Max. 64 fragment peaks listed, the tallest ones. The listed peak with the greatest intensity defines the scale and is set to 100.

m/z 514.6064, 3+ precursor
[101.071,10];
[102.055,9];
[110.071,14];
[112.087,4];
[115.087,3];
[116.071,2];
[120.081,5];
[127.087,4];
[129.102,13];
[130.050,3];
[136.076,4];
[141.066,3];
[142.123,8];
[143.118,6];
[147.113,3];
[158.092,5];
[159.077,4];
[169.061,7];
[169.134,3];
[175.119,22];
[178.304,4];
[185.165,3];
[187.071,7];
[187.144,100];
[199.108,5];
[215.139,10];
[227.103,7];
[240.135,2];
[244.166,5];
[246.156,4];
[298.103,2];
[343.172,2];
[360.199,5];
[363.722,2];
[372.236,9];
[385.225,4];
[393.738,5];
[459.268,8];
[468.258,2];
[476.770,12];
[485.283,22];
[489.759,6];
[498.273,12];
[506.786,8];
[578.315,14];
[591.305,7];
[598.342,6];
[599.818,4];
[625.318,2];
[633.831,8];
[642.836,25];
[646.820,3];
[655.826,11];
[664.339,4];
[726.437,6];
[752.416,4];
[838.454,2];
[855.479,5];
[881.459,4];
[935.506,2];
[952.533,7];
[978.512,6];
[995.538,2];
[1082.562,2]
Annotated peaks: 175.119 (y1 +R) | 246.156 (y2 +A) | 360.199 (y3 +N) | 459.268 (y4 +V) | 372.236 (y6^2+ +KR) | 485.283 (y8^2+ +PE) | 578.315 (y10^2+ +GE) | 642.836 (y11^2+ +E) | 158.092 (y1-NH3) | 343.172 (y3-NH3) | 598.342 (y5-NH3) | 726.437 (y6-NH3) | 363.722 (y6-NH3^2+) | 855.479 (y7-NH3) | 952.533 (y8-NH3) | 476.770 (y8-NH3^2+) | 633.831 (y11-H2O^2+) | 240.135 (b2-H2O) | 102.055 (E immonium) | 112.087 (R-NH3 immonium)
Candidates:
1. [+43.0058]-TIEGEPEKRVNAR (75%)
2. TIEGEPEK[+43.0058]RVNAR (10%)
Measured neutral mass: 1540.797 Da

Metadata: organism=Scylla paramamosain. Digestion was done with trypsin. Peptides were fragmented with HCD and the spectra were recorded on Orbitrap Fusion Lumos.